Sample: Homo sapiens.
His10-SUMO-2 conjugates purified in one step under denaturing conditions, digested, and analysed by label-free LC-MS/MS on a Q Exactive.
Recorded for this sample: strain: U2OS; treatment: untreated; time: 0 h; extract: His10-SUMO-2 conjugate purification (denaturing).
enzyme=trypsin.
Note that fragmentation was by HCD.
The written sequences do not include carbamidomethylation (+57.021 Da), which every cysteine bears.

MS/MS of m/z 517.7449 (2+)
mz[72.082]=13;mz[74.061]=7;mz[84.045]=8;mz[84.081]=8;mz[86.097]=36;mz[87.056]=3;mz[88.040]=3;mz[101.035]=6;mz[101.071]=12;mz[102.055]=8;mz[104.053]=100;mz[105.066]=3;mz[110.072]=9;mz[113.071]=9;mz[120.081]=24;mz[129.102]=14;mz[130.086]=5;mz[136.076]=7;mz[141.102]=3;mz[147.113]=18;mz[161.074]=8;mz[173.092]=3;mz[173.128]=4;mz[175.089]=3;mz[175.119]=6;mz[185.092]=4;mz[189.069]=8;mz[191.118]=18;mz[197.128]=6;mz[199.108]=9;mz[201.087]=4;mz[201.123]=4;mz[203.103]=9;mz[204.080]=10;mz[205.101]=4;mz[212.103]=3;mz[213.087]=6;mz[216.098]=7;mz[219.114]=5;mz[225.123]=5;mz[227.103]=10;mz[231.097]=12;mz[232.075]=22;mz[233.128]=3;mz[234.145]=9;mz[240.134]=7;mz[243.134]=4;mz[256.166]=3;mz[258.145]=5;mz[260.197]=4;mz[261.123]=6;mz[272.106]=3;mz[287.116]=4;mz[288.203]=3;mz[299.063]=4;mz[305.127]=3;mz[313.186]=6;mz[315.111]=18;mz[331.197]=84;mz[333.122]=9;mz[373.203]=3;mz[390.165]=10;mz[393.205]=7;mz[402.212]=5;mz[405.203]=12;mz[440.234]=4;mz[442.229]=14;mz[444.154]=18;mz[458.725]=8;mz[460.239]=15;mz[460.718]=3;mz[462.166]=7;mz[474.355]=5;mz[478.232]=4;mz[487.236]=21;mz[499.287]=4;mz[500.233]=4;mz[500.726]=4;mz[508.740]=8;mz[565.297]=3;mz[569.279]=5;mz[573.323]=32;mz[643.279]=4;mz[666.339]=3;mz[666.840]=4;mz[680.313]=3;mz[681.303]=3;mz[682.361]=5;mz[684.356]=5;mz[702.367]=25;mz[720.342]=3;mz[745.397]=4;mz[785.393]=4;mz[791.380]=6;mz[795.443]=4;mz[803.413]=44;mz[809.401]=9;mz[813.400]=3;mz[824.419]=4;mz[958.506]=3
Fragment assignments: 147.11 (y1 +K) | 234.15 (y2 +S) | 331.20 (y3 +P) | 460.24 (y4 +E) | 573.32 (y5 +L) | 702.37 (y6 +E) | 803.41 (y7 +T) | 402.21 (y7^2) | 101.04 (b1 +(+43.01)-G) | 232.08 (b2 +M) | 333.12 (b3 +T) | 462.17 (b4 +E) | 129.10 (y1-H2O) | 130.09 (y1-NH3) | 313.19 (y3-H2O) | 442.23 (y4-H2O) | 684.36 (y6-H2O) | 393.21 (y7-H2O^2) | 458.73 (y8-H2O^2) | 315.11 (b3-H2O) | 444.15 (b4-H2O) | 204.08 (a2) | 305.13 (a3) | 508.74 (precursor-H2O^2) | 185.09 (internal PS) | 199.11 (internal EP-CO) | 203.10 (internal TE-CO) | 213.09 (internal TE-H2O) | 225.12 (internal EL-H2O) | 227.10 (internal EP) | 231.10 (internal TE) | 243.13 (internal EL) | 74.06 (imm. T) | 84.05 (imm. E-H2O) | 84.08 (imm. K-NH3) | 86.10 (imm. L/I) | 102.06 (imm. E) | 104.05 (imm. M)
Plausible peptides: {"(+43.01)-GMTELEPSK": 0.99}
Modifications: carbamylation on the N-terminus | Elemental formula: C42H71N11O17S | Calculated mass: 1033.4750 Da | Mass error: +0.2 ppm | Share of listed intensity explained: 64% | Source protein: Zinc transporter ZIP10 (SLC39A10, Q9ULF5) | Protein's organism: Homo sapiens | Measured neutral mass: 1033.475 Da